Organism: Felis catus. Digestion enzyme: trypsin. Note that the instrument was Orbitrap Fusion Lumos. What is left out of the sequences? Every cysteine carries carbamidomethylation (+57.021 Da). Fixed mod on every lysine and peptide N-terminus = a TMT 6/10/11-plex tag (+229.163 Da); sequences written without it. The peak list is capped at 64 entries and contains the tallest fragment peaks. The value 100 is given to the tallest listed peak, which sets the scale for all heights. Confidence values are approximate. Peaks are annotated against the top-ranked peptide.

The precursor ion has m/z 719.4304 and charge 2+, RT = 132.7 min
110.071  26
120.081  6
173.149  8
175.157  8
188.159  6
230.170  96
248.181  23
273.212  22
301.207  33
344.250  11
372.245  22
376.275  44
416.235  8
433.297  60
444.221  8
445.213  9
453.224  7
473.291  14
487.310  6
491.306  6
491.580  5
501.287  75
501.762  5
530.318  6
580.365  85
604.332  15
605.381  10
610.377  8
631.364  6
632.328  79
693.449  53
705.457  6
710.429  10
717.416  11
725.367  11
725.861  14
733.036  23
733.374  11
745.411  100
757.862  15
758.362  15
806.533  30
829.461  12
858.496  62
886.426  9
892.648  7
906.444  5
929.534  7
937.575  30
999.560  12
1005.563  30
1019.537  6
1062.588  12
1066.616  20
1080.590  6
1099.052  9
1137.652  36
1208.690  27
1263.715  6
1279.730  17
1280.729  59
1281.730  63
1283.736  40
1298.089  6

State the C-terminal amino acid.
That is lysine (K).

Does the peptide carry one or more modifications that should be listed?
No, nothing to report.

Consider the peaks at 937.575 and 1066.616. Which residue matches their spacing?
The distance between the peaks is 129.041, which fits the residue mass of glutamate (E), 129.043.

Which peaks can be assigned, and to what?
376.275: y1+ +K
433.297: y2+ +G
580.365: y3+ +F
693.449: y4+ +I
806.533: y5+ +L
937.575: y6+ +M
1066.616: y7+ +E
1137.652: y8+ +A
301.207: b1+ +A
372.245: b2+ +A
501.287: b3+ +E
632.328: b4+ +M
745.411: b5+ +L
858.496: b6+ +I
1005.563: b7+ +F
1062.588: b8+ +G
273.212: a1+
344.250: a2+
473.291: a3+
604.332: a4+
717.416: a5+
710.429: precursor-H2O++
445.213: internal AEML
120.081: F immonium
230.170: intact tag

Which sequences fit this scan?
AAEMLIFGK
ID confidence: very strong

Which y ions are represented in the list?
y1, y2, y3, y4, y5, y6, y7 and y8.